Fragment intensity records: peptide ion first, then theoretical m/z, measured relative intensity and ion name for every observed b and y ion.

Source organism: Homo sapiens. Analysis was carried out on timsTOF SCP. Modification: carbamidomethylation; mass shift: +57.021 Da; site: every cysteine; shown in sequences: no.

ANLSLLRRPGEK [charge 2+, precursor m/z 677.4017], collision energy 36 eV
386.203	46	b4
430.230	93	y4
586.331	62	y5
768.473	100	b7
924.574	57	b8

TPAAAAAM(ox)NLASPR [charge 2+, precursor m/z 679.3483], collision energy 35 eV
270.145	86	b3
341.182	60	b4
359.204	86	y3
412.219	71	b5
483.256	89	b6
657.368	76	y6
701.329	100	b8
804.403	64	y7
875.440	57	y8
946.477	95	y9
1017.515	92	y10
1086.525	31	b12
1088.552	95	y11

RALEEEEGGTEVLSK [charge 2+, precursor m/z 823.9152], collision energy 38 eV
347.229	49	y3
446.297	80	y4
470.272	84	b4
575.340	85	y5
728.357	61	b6
790.430	44	y8
857.400	54	b7
919.473	80	y9
1048.516	42	y10
1072.491	100	b10
1300.602	64	b12

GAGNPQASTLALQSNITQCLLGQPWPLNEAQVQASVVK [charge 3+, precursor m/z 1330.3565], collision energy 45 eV
300.130	39	b4
345.250	43	y3
432.282	14	y4
503.319	40	y5
525.242	29	b6
596.279	35	b7
631.377	19	y6
683.311	18	b8
691.886	100	y13²⁺
730.446	46	y7
833.452	43	y15²⁺
858.504	35	y8
897.442	4	b10
897.481	46	y16²⁺
925.992	43	y17²⁺
929.541	22	y9
968.480	19	b11
1119.091	66	y20²⁺
1665.896	22	y15

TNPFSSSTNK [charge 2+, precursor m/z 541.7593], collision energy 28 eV
216.098	42	b2
261.156	81	y2
313.151	42	b3
362.203	51	y3
536.267	38	y5
547.251	44	b5
623.299	81	y6
770.368	48	y7
867.421	100	y8
981.464	6	y9

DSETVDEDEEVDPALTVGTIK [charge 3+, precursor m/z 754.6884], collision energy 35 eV
332.109	27	b3
361.245	20	y3
366.237	33	y7²⁺
418.266	9	y4
433.157	23	b4
450.282	100	y9²⁺
507.795	31	y10²⁺
517.334	15	y5
532.225	11	b5
557.329	20	y11²⁺
618.382	25	y6
647.252	34	b6
731.466	18	y7
776.294	12	b7
802.503	23	y8
891.321	17	b8
899.556	36	y9
1014.583	18	y10
1020.364	6	b9
1113.651	18	y11
1149.407	27	b10

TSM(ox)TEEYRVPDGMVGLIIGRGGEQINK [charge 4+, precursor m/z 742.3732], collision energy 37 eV
261.156	50	y2
336.122	53	b3
437.170	72	b4
507.713	100	b8²⁺
536.299	66	y10²⁺
566.213	27	b5
592.841	79	y11²⁺
649.383	88	y12²⁺
677.894	50	y13²⁺
878.972	68	y17²⁺
927.499	77	y18²⁺
1113.488	42	b9
1354.780	47	y13

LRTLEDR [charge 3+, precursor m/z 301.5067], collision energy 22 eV
270.192	42	b2
290.146	92	y2
371.240	62	b3
395.214	100	y6²⁺
419.188	55	y3
484.324	54	b4
532.273	94	y4
633.320	60	y5

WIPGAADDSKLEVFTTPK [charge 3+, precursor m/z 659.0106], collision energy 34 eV
244.166	88	y2
300.171	54	b2
345.213	53	y3
446.261	18	y4
531.813	7	y9²⁺
575.329	70	y10²⁺
593.329	70	y5
642.317	21	b12²⁺
692.398	40	y6
725.875	58	y13²⁺
761.393	44	y14²⁺
789.904	63	y15²⁺
821.440	41	y7
838.430	100	y16²⁺
934.524	49	y8
1149.651	54	y10